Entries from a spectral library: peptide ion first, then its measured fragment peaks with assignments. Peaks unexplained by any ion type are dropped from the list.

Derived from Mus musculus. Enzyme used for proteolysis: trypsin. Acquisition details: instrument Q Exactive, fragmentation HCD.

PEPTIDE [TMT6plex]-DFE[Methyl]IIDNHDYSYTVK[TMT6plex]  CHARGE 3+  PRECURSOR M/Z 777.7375
110.0718, 100 [immonium H] | 120.0813, 5 [immonium F] | 136.0760, 8 [immonium Y] | 224.1139, 4 [internal-NH-CO] | 229.1187, 3 [internal-ID] | 230.1705, 48 [whole tag] | 251.1029, 5 [internal-YS] | 252.1093, 13 [internal-NH] |
253.0934, 23 [internal-HD] | 345.1976, 35 [b1] | 359.2490, 3 [y1-NH3] | 367.1364, 13 [internal-DNH] | 376.2762, 75 [y1] | 464.2715, 9 [a2] | 475.3448, 35 [y2] | 482.1635, 9 [internal-DNHD] |
492.2663, 31 [b2] | 576.3926, 38 [y3] | 607.3299, 11 [a3] | 614.3153, 6 [b8 2+] | 635.3245, 83 [b3] | 662.8223, 5 [b9-H2O 2+] | 663.3163, 14 [b9-NH3 2+] | 663.8178, 14 [b9-NH3 2+ iso1] |
671.8281, 23 [b9 2+] | 720.4136, 14 [a4] | 739.4561, 19 [y4] | 748.4088, 56 [b4] | 787.8698, 3 [b11-H2O 2+] | 826.4883, 27 [y5] | 833.4988, 3 [a5] | 861.4936, 20 [b5] |
976.5205, 42 [b6] | 989.5518, 16 [y6] | 1090.5645, 16 [b7] | 1104.5782, 10 [y7]
Match confidence: 90%

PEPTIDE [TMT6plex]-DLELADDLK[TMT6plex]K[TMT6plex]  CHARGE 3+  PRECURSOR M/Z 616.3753
230.1705, 100 [whole tag] | 243.1342, 6 [internal-LE] | 345.1975, 56 [b1] | 376.2764, 52 [y1] | 423.8130, 63 [y3 2+] | 430.2866, 8 [a2] | 458.2816, 19 [b2] | 481.3272, 36 [y4 2+] |
538.8395, 5 [y5 2+] | 559.3306, 9 [a3] | 574.3590, 6 [y6 2+] | 587.3246, 38 [b3] | 630.8997, 9 [y7 2+] | 700.4108, 16 [b4] | 736.4288, 5 [b9 2+] | 751.9603, 5 [y9 2+] |
771.4446, 6 [b5] | 886.4742, 20 [b6] | 1001.5002, 24 [b7]
Match confidence: 98%

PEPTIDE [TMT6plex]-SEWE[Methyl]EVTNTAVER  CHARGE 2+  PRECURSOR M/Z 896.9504
102.0557, 12 [immonium E] | 112.0874, 9 [immonium R-NH3] | 158.0929, 10 [y1-NH3] | 175.1193, 58 [y1] | 198.0878, 6 [internal-TN-H2O] | 216.0979, 10 [internal-TN] | 230.1706, 100 [whole tag] | 287.1357, 3 [y2-NH3] |
289.2073, 16 [a1] | 317.2027, 31 [b1] | 386.2040, 6 [y3-NH3] | 418.2509, 22 [a2] | 428.2341, 7 [b2-H2O] | 446.2458, 59 [b2] | 474.2670, 7 [y4] | 575.3155, 7 [y5] |
604.3334, 14 [a3] | 632.3260, 27 [b3] | 689.3586, 3 [y6] | 747.3859, 3 [a4] | 775.3831, 17 [b4] | 790.4058, 8 [y7] | 876.4289, 10 [a5] | 888.4434, 7 [parent-NH3 2+] |
889.4762, 16 [y8] | 904.4258, 34 [b5] | 1003.4953, 16 [b6] | 1018.5167, 8 [y9] | 1104.5366, 3 [b7] | 1161.5713, 9 [y10] | 1347.6479, 7 [y11]
Match confidence: 90%